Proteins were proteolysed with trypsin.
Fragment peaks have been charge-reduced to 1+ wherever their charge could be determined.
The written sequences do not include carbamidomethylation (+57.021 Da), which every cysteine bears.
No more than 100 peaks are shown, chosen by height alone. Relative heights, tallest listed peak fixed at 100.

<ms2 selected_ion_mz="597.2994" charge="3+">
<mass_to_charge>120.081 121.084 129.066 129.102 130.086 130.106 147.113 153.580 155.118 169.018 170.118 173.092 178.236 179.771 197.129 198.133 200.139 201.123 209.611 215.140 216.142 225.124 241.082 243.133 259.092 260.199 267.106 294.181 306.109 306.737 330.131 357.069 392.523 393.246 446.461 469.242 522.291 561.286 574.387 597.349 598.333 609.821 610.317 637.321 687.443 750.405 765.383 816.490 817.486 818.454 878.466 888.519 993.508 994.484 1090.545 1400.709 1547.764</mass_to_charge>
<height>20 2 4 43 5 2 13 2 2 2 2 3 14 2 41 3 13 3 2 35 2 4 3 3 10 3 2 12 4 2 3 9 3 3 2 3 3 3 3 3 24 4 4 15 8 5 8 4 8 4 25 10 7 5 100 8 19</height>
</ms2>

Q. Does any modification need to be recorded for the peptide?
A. Yes, it carries deamidation on N8.

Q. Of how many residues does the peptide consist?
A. 16 residues long.

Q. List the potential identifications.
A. EIEEAKPN[Deamidated]GALDEVFK
How sure: near certain
Also possible: n/a

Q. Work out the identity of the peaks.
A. 1090.55 y10 | 129.10 y1-18 | 197.13 y3^2 | 215.14 a2 | 878.47 y8 | 120.08 immonium F | 1547.76 y14 | 637.32 y5 | 147.11 y1 | 200.14 internal-AK | 294.18 y2 | 259.09 internal-EE | 1400.71 y13-18 | 765.38 y14-18^2 | 750.41 y6 | 130.09 y1-17 | 225.12 b2-18 | 129.07 internal-GA | 609.82 y11^2 | 522.29 y4 | 241.08 internal-EE-18 | 243.13 b2 | 393.25 y3 | 330.13 internal-EEA | 130.11 y1-18 M+1 | 216.14 a2 M+1 | 121.08 immonium F M+1

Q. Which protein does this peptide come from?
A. 27 kDa hemolymph protein (LOC118281178, A0A2H1VXC7, Spodoptera frugiperda), residues 73 to 88; it is shared, with other genes numbering 1.

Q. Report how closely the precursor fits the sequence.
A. The calculated m/z equals 597.3000; accordingly, the error equals -1.0 ppm.

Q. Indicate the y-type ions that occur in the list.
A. y1, y2, y3, y4, y5, y6, y8, y10, y11 and y14.